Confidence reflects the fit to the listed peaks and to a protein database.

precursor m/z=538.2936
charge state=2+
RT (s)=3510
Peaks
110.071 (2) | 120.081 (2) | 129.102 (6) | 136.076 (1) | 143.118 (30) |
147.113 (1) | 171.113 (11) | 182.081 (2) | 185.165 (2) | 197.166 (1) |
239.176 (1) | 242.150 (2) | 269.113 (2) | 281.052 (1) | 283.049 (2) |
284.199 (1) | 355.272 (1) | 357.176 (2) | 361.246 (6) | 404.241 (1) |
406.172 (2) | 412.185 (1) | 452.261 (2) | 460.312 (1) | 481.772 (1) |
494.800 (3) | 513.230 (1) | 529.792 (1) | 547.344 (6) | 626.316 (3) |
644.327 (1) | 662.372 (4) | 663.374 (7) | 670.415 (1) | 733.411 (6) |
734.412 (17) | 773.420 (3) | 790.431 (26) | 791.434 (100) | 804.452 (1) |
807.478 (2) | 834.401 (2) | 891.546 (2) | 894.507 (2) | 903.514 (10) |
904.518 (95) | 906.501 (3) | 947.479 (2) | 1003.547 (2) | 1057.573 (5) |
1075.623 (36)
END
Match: KLIDSLHSY 90%
Formula: C49H78N12O15 | Theoretical neutral mass: 1074.5710 Da | Protein: Peroxynitrite isomerase THAP4 (THAP4, Q8WY91) | Protein's organism: Homo sapiens | Measured neutral mass: 1074.573 Da | Stretches of unproven order: D4-L6
Peak labels:
| m/z | ion |
|---|---|
| 110.071 | immonium H |
| 136.076 | immonium Y |
| 182.081 | y(1) |
| 269.113 | y(2) |
| 355.272 | b(3) |
| 404.241 | b(7)^2 |
| 406.172 | y(3) |
| 670.415 | b(6) |
| 807.478 | b(7) |
| 834.401 | y(7) |
| 894.507 | b(8) |
| 947.479 | y(8) |
Likely interfering peptide: AVIGADSVTLK, 2+, precursor 537.31. Ions: y(1) 147.113, b(2) 171.113, b(3) 284.199, y(3) 361.246, y(4) 460.312, y(5) 547.344, y(6) 662.372, y(7) 733.411, y(8) 790.431, y(9) 903.514

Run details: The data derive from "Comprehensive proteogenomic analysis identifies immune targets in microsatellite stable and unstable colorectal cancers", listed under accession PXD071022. This one is from Homo sapiens. Conditions of this sample: material: primary tumor tissue (colon); clinical group: colorectal adenocarcinoma; extract: HLA class I peptides (W6/32 immunoprecipitation). Sample preparation did not include digestion with a protease. The mass spectrometer used for acquisition was Orbitrap Ascend.